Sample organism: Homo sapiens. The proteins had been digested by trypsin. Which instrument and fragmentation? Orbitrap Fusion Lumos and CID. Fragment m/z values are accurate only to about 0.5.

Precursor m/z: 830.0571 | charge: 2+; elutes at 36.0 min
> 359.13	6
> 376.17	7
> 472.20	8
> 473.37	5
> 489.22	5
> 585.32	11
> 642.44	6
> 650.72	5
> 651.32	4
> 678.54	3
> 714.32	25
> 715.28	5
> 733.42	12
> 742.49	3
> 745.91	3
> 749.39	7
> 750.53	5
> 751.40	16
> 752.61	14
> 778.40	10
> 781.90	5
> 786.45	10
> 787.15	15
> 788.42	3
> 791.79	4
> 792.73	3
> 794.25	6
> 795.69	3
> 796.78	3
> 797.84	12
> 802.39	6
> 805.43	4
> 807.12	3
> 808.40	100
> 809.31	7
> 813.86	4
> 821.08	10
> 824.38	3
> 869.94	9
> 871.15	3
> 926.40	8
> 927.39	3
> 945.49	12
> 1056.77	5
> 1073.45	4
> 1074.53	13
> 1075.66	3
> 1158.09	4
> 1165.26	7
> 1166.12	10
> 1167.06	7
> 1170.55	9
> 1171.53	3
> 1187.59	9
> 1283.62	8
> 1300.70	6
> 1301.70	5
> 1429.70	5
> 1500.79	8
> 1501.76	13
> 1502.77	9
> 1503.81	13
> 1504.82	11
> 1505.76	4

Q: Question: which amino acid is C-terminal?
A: Lysine (K).

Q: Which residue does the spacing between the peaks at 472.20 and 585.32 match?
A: The residue matching the gap of 113.12 is leucine or isoleucine (L/I), residue mass 113.08.

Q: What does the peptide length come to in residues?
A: Number of residues: 8.

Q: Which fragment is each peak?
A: 376.17 y1 +K[TMT6plex] | 733.42 y2 +K[TMT6plex] | 945.49 y4 +IV | 1074.53 y5 +E | 1187.59 y6 +L | 1300.70 y7 +L | 472.20 b2 +[TMT6plex]-EL | 585.32 b3 +L | 714.32 b4 +E | 926.40 b6 +IV | 1170.55 y6-NH3 | 821.08 precursor-H2O++ | 927.39 b6 M+1 | 1075.66 y5 M+1 | 1171.53 y6-NH3 M+1 | 1301.70 y7 M+1

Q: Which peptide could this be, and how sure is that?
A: [TMT6plex]-ELLEIVK[TMT6plex]K[TMT6plex]
Match probability: 95%
Next best: none

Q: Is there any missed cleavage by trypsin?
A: 1, after K7.